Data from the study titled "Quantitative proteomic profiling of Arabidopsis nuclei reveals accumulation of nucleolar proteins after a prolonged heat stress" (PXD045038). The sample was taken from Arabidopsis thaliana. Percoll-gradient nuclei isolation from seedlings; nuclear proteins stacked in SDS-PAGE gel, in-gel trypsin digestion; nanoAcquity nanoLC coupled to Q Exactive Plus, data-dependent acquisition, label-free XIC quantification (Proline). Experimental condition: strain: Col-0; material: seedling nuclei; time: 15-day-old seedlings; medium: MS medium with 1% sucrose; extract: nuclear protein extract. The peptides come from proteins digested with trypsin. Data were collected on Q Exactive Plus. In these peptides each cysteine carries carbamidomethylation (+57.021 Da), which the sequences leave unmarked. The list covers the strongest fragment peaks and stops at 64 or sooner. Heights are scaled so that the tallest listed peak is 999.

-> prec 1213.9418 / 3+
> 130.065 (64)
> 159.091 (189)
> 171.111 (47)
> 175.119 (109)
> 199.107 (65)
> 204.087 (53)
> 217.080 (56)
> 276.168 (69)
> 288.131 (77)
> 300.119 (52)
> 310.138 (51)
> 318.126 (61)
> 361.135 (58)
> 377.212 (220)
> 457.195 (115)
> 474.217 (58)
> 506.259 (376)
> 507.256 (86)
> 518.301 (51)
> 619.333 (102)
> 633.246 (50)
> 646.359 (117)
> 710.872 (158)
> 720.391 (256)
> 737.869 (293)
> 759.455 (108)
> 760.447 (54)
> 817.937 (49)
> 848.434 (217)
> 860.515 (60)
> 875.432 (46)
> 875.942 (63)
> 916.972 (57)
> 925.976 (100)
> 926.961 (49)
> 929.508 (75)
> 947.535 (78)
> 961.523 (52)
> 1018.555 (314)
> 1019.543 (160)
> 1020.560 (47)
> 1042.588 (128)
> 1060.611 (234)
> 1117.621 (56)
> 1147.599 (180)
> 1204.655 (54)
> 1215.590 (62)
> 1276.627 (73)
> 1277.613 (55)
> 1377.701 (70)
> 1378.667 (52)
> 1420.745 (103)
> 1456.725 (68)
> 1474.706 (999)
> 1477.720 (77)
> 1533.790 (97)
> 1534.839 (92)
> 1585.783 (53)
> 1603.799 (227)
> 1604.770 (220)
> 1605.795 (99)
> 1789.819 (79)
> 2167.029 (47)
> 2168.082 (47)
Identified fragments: 159.091 is imm(W), 171.111 is internal GL, 175.119 is y1+, 199.107 is internal PT, 217.080 is internal TD, 276.168 is y2+, 288.131 is internal TW, 300.119 is internal TDT-H2O, 318.126 is internal TDT, 361.135 is internal GSTD, 377.212 is y3+, 506.259 is y4+, 518.301 is b5+, 619.333 is y5+, 646.359 is b6+, 710.872 is b14++, 720.391 is y6+, 737.869 is y13++, 759.455 is b7+, 817.937 is b16++, 848.434 is y7+, 860.515 is b8+, 916.972 is b18-H2O++, 925.976 is b18++, 929.508 is b9-H2O+, 947.535 is b9+, 961.523 is y8+, 1018.555 is y9+, 1042.588 is b10-H2O+, 1060.611 is b10+, 1117.621 is b11+, 1147.599 is y10+, 1204.655 is b12+, 1276.627 is y11+, 1377.701 is y12+, 1420.745 is b14+, 1456.725 is y13-H2O+, 1585.783 is y14-H2O+, 1603.799 is y14+
Possible sequences:
1. IPGLHQITSIGSTDITDTWEPTEEGLQTIETTR (99%)
Molecular formula: C157H251N41O58 | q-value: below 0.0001 | Observed mass: 3638.804 Da | Residues whose order the peaks leave open: I1-H5, T13-D14, I15-T16, D17-T18